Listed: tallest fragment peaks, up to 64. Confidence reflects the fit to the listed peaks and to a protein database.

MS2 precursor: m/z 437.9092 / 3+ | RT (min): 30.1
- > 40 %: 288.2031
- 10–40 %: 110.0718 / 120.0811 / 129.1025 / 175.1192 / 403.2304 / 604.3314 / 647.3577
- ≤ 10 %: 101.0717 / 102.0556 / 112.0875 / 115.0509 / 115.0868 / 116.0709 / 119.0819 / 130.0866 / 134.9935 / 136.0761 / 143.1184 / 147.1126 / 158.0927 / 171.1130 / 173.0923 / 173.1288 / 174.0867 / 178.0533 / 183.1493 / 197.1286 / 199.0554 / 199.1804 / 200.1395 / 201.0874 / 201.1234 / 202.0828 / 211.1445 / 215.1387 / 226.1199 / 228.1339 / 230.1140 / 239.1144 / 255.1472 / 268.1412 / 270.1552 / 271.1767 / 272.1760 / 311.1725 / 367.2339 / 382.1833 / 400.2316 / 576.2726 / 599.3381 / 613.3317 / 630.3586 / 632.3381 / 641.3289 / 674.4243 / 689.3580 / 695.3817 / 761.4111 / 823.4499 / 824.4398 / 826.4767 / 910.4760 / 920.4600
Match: NSQRPVNLDLR
Chance of being right: 99%
Formula: C54H94N20O18
Neutral mass: 1310.706 Da
Ion assignments:
175.1192: y1
288.2031: y2
403.2304: y3
630.3586: y5
826.4767: y7
599.3381: y10^2
202.0828: b2
158.0927: y1-NH3
271.1767: y2-NH3
613.3317: y5-NH3
174.0867: a2
311.1725: PVN internal
101.0717: Q immonium
112.0875: R-NH3 immonium

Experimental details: Peptides were produced with trypsin as the protease. Instrument: Q Exactive HF, HCD.